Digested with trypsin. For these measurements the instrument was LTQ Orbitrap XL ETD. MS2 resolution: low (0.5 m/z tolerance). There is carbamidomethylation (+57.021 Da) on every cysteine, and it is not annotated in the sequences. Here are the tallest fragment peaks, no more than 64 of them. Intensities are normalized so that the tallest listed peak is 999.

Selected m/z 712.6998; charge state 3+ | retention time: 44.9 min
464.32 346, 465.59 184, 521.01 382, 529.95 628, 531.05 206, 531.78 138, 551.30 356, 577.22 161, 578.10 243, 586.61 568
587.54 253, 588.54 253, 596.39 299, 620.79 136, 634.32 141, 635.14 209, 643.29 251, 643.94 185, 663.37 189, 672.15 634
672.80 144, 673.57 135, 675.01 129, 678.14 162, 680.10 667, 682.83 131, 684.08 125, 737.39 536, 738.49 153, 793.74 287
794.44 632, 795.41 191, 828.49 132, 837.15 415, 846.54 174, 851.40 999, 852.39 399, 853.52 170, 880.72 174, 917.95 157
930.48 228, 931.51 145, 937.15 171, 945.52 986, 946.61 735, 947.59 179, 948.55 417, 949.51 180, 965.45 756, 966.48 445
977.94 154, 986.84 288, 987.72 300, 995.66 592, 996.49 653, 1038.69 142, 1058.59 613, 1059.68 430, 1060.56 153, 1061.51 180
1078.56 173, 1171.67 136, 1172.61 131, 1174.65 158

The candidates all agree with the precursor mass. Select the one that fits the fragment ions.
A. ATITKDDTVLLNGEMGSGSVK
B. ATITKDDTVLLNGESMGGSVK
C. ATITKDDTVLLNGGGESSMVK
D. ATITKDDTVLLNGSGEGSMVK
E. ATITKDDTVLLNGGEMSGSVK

Answer: C
Match counts for b and y ions: 14 for A, 15 for B, 21 for C, 18 for D and 15 for E.

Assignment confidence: 0.99
What each peak is:
464.32	y4
529.95	b10^2
551.30	y5
586.61	b11^2
596.39	y12^2
634.32	b12-H2O^2
643.29	b12^2
672.15	b13^2
737.39	y7
738.49	y7 iso1
793.74	b16^2
794.44	y8
795.41	y8 iso1
837.15	b17^2
846.54	b8
851.40	y9
852.39	y9 iso1
880.72	b18^2
937.15	b19-H2O^2
945.52	b9
946.61	b9 iso1
965.45	y10
966.48	y10 iso1
995.66	b20^2
1058.59	b10
1059.68	b10 iso1
1061.51	y11-NH3
1078.56	y11
1171.67	b11